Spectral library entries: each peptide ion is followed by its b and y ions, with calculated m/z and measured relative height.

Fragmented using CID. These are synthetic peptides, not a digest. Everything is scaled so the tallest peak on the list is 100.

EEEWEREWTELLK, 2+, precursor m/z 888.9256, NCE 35
pic 259.092 intensité 2 <b2+>, pic 260.197 intensité 11 <y2+>, pic 373.281 intensité 30 <y3+>, pic 388.135 intensité 6 <b3+>, pic 502.324 intensité 16 <y4+>, pic 537.801 intensité 11 <y8++>, pic 574.214 intensité 8 <b4+>, pic 587.744 intensité 6 <b8++>, pic 602.322 intensité 7 <y9++>, pic 603.371 intensité 27 <y5+>
pic 638.267 intensité 9 <b9++>, pic 695.362 intensité 60 <y10++>, pic 702.789 intensité 34 <b10++>, pic 703.257 intensité 29 <b5+>, pic 759.331 intensité 100 <b11++>, pic 789.451 intensité 29 <y6+>, pic 815.873 intensité 21 <b12++>, pic 824.404 intensité 99 <y12++>, pic 859.358 intensité 30 <b6+>, pic 918.493 intensité 15 <y7+>
pic 988.401 intensité 28 <b7+>, pic 1074.594 intensité 36 <y8+>, pic 1174.480 intensité 39 <b8+>, pic 1203.637 intensité 11 <y9+>, pic 1275.528 intensité 26 <b9+>, pic 1389.716 intensité 8 <y10+>, pic 1404.570 intensité 82 <b10+>, pic 1517.654 intensité 80 <b11+>, pic 1518.759 intensité 71 <y11+>, pic 1630.738 intensité 75 <b12+>
pic 1647.801 intensité 1 <y12+>

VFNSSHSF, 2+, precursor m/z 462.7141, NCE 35
pic 166.086 intensité 7 <y1+>, pic 247.144 intensité 39 <b2+>, pic 253.118 intensité 3 <y2+>, pic 361.187 intensité 10 <b3+>, pic 380.175 intensité 8 <b7++>, pic 390.177 intensité 2 <y3+>, pic 413.180 intensité 4 <y7++>, pic 448.219 intensité 9 <b4+>, pic 477.209 intensité 7 <y4+>, pic 564.241 intensité 17 <y5+>
pic 672.310 intensité 4 <b6+>, pic 678.284 intensité 100 <y6+>, pic 759.342 intensité 5 <b7+>, pic 825.353 intensité 10 <y7+>

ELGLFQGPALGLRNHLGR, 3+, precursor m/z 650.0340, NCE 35
pic 243.134 intensité 2 <b2+>, pic 300.155 intensité 2 <b3+>, pic 413.239 intensité 2 <b4+>, pic 461.770 intensité 7 <y8++>, pic 518.312 intensité 2 <y9++>, pic 560.308 intensité 5 <b5+>, pic 602.357 intensité 12 <y11++>, pic 630.868 intensité 59 <y12++>, pic 688.366 intensité 2 <b6+>, pic 694.897 intensité 85 <y13++>
pic 745.388 intensité 2 <b7+>, pic 752.427 intensité 1 <y6+>, pic 768.431 intensité 100 <y14++>, pic 824.973 intensité 6 <y15++>, pic 853.484 intensité 39 <y16++>